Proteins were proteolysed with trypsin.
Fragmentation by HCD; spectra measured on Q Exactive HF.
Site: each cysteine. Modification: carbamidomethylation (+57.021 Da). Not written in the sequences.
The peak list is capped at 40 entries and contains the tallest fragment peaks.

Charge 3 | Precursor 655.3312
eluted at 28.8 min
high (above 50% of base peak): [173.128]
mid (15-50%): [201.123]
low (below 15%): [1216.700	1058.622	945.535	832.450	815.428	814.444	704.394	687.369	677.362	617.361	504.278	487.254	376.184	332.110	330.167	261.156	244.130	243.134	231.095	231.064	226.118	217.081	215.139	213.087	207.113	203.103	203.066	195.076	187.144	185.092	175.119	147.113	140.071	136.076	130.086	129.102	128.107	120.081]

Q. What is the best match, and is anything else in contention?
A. SLETDDSGTLLQSIKDNK
Assignment confidence: secure

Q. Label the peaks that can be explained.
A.
y1-H2O: 129.102
y1-NH3: 130.086
y1: 147.113
a2: 173.128
int(TL-CO): 187.144
b2: 201.123
int(DS): 203.066
int(ET-CO): 203.103
int(ET-H2O): 213.087
int(TL): 215.139
int(TD): 217.081
int(ET): 231.095
int(LE): 243.134
y2-NH3: 244.130
y2: 261.156
b3: 330.167
int(TDD): 332.110
y3: 376.184
y4-NH3: 487.254
y4: 504.278
y5: 617.361
y6-NH3: 687.369
y6: 704.394
y7-H2O: 814.444
y7-NH3: 815.428
y7: 832.450
y8: 945.535
y9: 1058.622
y11: 1216.700